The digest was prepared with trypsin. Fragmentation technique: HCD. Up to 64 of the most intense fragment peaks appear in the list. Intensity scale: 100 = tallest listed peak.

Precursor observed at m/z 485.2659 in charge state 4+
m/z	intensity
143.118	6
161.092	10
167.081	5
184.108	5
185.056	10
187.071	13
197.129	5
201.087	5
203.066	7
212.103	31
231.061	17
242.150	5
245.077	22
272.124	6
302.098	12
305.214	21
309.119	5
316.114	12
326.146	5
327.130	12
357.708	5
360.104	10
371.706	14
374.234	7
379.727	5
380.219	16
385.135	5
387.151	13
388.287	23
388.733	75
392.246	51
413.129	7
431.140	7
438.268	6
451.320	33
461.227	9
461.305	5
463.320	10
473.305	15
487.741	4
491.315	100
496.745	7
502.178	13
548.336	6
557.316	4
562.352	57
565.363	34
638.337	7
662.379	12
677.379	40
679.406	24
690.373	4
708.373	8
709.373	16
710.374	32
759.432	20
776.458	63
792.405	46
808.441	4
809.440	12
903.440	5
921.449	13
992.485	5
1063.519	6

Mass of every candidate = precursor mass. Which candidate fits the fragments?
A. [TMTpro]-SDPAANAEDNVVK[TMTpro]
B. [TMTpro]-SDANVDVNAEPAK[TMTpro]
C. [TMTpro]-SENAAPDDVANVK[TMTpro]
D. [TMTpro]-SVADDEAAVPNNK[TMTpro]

Answer: D
Counting the matched b and y ions gives 2 for A, 2 for B, 3 for C and 14 for D.

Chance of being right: 99%
Fragment ions:
451.32 → y1
565.36 → y2
679.41 → y3
776.46 → y4
388.73 → y4(2+)
438.27 → y5(2+)
392.25 → b1
491.32 → b2
562.35 → b3
677.38 → b4
792.41 → b5
921.45 → b6
992.49 → b7
1063.52 → b8
548.34 → y2-NH3
662.38 → y3-NH3
759.43 → y4-NH3
380.22 → y4-NH3(2+)
473.31 → b2-H2O
903.44 → b6-H2O
463.32 → a2
184.11 → int PN-CO
187.07 → int AD
197.13 → int VP
201.09 → int EA
203.07 → int DD-CO
212.10 → int PN
231.06 → int DD
242.15 → int AAV
245.08 → int DE
272.12 → int EAA
302.10 → int ADD
316.11 → int DEA
326.15 → int PNN
360.10 → int DDE
387.15 → int DEAA
431.14 → int ADDE
305.21 → tag ion